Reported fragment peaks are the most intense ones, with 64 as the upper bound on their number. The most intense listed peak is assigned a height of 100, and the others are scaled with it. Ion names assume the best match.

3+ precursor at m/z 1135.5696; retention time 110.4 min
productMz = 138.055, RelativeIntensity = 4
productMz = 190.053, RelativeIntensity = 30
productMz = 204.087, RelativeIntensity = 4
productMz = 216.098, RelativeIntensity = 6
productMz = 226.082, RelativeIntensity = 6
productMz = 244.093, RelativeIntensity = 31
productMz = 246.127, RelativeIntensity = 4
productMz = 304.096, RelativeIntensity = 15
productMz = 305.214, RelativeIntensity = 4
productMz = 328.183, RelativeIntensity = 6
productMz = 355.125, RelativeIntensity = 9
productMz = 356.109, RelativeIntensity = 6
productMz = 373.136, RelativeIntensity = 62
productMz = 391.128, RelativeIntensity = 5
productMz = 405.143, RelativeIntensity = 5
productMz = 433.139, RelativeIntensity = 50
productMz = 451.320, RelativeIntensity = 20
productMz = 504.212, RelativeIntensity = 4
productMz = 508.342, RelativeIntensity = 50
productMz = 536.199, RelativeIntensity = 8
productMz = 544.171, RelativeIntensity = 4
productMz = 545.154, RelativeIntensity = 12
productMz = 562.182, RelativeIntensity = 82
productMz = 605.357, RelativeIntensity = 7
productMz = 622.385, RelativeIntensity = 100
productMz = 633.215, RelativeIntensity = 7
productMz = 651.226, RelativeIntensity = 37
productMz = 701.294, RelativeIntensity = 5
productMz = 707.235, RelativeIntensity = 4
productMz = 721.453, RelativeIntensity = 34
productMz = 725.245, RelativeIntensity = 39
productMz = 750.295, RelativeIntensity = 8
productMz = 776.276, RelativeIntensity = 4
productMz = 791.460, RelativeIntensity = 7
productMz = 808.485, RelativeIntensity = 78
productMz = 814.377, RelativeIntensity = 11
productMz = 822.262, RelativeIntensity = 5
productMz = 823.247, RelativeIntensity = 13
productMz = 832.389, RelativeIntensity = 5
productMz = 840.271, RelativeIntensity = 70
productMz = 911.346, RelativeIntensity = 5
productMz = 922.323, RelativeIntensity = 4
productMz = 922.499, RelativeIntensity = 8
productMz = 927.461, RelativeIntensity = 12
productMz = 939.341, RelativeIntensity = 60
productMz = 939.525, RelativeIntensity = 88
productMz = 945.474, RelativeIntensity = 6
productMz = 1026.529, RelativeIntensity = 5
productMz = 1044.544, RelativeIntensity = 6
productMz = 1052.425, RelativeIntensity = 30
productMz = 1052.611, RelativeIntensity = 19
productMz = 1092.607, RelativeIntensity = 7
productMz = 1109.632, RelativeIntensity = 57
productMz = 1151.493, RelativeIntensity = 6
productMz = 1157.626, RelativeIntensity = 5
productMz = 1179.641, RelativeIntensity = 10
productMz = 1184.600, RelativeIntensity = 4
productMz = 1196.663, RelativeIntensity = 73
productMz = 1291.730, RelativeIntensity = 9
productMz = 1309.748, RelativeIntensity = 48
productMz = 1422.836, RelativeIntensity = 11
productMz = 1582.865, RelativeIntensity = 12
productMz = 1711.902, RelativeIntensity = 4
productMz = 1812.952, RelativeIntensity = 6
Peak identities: 190.053: b1 | 216.098: int(GTG) | 226.082: int(NE-H2O) | 244.093: int(NE) | 304.096: b2 | 305.214: whole tag | 355.125: int(NEE-H2O) | 373.136: int(NEE) | 391.128: int(TEC(+57.02)) | 405.143: a3 | 433.139: b3 | 451.320: y1 | 504.212: int(LTEC(+57.02)) | 508.342: y2 | 536.199: int(NEEY) | 544.171: b4-H2O | 545.154: b4-NH3 | 562.182: b4 | 605.357: y3-NH3 | 622.385: y3 | 707.235: b5-H2O | 721.453: y4 | 725.245: b5 | 776.276: b6-CH4SO | 791.460: y5-NH3 | 808.485: y5 | 822.262: b6-H2O | 823.247: b6-NH3 | 840.271: b6 | 911.346: a7 | 922.323: b7-NH3 | 922.499: y6-NH3 | 939.341: b7 | 939.525: y6 | 1052.425: b8 | 1052.611: y7 | 1092.607: y8-NH3 | 1109.632: y8 | 1151.493: b9 | 1179.641: y9-NH3 | 1196.663: y9 | 1291.730: y10-H2O | 1309.748: y10 | 1422.836: y11 | 1582.865: y12 | 1711.902: y13 | 1812.952: y14
Sequence: (+42.01)-M(+15.99)NEEYDVIVLGTGLTEC(+57.02)ILSGIMSVNGK(+304.21)
Conf.: confident
Modifications: acetylation on the N-terminus, oxidation on M1, carbamidomethylation on C17 and a TMTpro tag on K28
Theoretical neutral mass: 3403.6886 Da
Intensity explained: 90%
Source protein: Rab GDP dissociation inhibitor beta (Gdi2, P50399)
Precursor neutral mass: 3403.687 Da
Order not fixed by the main ion series: L10-L14

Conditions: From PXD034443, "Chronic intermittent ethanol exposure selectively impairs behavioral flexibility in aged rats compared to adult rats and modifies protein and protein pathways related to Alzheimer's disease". The sample material stems from Rattus norvegicus. Recorded for this sample: material: hippocampus; time: aged (70 weeks old at start); tmt mix: ethanol gavage and water gavage rats; fraction: 13. The proteins underwent trypsin digestion. Recorded on Q Exactive HF.